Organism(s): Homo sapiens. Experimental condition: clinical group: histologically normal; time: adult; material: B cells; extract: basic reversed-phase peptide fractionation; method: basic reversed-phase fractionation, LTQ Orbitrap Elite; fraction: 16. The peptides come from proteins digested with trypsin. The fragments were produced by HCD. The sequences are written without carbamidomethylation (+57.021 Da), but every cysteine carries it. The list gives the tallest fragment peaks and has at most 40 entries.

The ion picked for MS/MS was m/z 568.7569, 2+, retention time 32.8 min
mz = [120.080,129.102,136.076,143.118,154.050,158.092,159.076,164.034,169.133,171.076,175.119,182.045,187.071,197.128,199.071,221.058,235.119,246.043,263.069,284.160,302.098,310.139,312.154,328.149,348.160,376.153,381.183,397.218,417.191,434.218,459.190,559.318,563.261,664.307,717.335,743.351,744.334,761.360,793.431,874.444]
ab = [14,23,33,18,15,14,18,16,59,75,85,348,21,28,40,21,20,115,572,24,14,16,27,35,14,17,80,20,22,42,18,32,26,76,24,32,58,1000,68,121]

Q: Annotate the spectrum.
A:
y1 +R 175.12
y3 +MQ 434.22
y4 +E 563.26
y5 +T 664.31
y6 +P 761.36
y6(2+) 381.18
y7 +I 874.44
b2 +DM(ox) 263.07
b3 +I 376.15
y1-17 158.09
y3-17 417.19
y6-18 743.35
y6-17 744.33
b2-64 199.07
b3-64 312.15
a3 348.16
internal PTE-18 310.14
internal PTE 328.15
internal PTEM 459.19

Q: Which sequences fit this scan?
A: DM(ox)IPTEMQR
Est. probability: 99%
Competing matches: none close

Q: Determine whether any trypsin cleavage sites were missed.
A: No missed cleavages.